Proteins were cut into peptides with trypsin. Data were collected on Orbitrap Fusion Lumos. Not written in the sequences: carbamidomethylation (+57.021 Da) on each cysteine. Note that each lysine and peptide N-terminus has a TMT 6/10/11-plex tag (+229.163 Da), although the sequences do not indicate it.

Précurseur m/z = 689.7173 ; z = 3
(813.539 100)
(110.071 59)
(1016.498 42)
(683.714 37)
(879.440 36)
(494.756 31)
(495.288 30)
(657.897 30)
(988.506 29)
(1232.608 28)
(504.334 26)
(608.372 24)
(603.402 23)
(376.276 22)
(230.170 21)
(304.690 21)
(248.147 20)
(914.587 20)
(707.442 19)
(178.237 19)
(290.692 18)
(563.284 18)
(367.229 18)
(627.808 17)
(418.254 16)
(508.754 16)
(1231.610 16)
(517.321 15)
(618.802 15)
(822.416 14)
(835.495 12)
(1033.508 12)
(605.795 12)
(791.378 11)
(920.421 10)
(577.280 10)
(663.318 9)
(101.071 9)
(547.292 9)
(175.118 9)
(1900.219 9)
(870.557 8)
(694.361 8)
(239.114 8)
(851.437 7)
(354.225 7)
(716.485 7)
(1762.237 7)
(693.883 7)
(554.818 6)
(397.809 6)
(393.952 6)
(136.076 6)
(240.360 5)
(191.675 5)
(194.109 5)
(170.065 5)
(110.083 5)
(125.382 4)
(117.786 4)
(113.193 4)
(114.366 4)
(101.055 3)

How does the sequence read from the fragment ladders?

Precursor m/z = 689.7173, charge = 3+, neutral mass = 2066.130 Da.

y fragments, read from the C-terminus, starting with one water and one proton (19.018):
y1 376.276: +357.258 = K(+229.16)
y2 504.334: +128.058 = Q
y3 603.402: +99.068 = V
y4 716.485: +113.083 = L/I
y5 813.539: +97.054 = P
y6 914.587: +101.048 = T
From the end of the y ladder to the whole peptide (MH+): 1152.55 = a stretch that the mass alone does not identify

b series read N-terminus first; origin at a proton (1.007):
b 547.292: +546.285 = maybe M + W, after taking off the terminal +229.16; order not shown
b 694.361: +147.069 = F
b 822.416: +128.055 = Q
b 879.440: +57.024 = G
b 1016.498: +137.058 = H

From b 1016.498, y 914.587 and the neutral mass: 137.06 = H

Reading, N- to C-terminus: [546.285 Da]FQGHHTPLVQK (unresolved stretches are given as masses). L = Leu or Ile.

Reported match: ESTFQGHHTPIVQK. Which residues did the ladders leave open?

546.285: (tmt)-EST, 546.285 by calculation
Peptide mass: 2066.131 Da (calculated).

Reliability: near certain, 99%
Ions assigned:
- y1+ +K, 376.276
- y2+ +Q, 504.334
- y3+ +V, 603.402
- y4+ +I, 716.485
- y5+ +P, 813.539
- y6+ +T, 914.587
- b3+ +EST, 547.292
- b4+ +F, 694.361
- b5+ +Q, 822.416
- b6+ +G, 879.440
- b7+ +H, 1016.498
- b7++, 508.754
- b8++ +H, 577.280
- b9++ +T, 627.808
- y7-H2O++, 517.321
- b9-H2O++, 618.802
- a2+, 418.254
- a7+, 988.506
- prec-H2O+++, 683.714
- int HT, 239.114
- Q immonium, 101.071
- H immonium, 110.071
- tag ion, 230.170